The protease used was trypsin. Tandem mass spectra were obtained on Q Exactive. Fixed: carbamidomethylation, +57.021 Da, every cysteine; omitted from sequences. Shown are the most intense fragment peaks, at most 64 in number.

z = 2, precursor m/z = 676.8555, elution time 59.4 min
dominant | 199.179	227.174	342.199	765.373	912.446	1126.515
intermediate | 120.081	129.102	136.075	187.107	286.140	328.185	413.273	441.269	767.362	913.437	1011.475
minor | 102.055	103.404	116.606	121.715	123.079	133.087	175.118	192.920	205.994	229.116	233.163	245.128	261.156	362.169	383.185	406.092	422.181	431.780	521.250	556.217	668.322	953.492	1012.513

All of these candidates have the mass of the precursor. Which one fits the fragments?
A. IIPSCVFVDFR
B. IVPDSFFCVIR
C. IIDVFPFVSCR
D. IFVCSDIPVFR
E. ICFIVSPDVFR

Option C.

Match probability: 99%
Peak identities: 765.373 y6, 342.199 b3, 1126.515 y9, 199.179 a2, 912.446 y7, 227.174 b2, 120.081 immonium F, 328.185 internal IDV, 441.269 b4, 413.273 a4, 187.107 internal VS, 422.181 y3, 383.185 y6 2+, 521.250 y4, 229.116 internal ID, 668.322 y5, 245.128 internal FP, 175.118 y1, 362.169 internal DVF